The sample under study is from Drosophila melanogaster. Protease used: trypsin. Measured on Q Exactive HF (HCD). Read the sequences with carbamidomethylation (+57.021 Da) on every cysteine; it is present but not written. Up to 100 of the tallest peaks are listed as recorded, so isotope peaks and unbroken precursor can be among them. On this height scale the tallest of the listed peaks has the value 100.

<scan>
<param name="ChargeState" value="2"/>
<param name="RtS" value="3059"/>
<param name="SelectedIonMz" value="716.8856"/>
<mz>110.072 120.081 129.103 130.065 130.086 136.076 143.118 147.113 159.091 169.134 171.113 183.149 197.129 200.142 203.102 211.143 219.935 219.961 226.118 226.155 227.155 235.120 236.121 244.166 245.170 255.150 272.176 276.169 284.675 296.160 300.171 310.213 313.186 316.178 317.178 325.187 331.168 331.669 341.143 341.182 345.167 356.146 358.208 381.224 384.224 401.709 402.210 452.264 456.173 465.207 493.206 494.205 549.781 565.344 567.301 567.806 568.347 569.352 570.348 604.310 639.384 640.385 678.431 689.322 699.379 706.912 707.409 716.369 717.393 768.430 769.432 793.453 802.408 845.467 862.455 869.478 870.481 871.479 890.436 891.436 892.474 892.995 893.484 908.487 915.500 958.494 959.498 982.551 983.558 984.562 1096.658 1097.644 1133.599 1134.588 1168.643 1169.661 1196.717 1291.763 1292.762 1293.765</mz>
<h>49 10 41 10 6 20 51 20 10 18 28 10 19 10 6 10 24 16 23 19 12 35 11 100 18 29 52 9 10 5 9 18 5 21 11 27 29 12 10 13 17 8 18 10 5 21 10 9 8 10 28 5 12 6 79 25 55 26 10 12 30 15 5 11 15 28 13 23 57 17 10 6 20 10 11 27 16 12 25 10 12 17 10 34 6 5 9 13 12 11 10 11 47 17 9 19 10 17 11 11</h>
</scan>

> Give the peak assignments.
147.113 y_1 | 244.166 y_2 | 381.224 y_3 | 452.264 y_4 | 565.344 y_5 | 678.431 y_6 | 793.453 y_7 | 908.487 y_8 | 1133.599 y_10 | 567.301 y_10^2+ | 300.171 b_2 | 129.103 y_1-18 | 130.086 y_1-17 | 226.155 y_2-18 | 272.176 a_2 | 341.143 int(PQD) | 456.173 int(PQDD) | 110.072 immonium H | 159.091 immonium W | 245.170 y_2 M+1 | 567.806 y_10^2+ M+1

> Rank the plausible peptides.
WLPQDDILAHPK
Reliability: 99%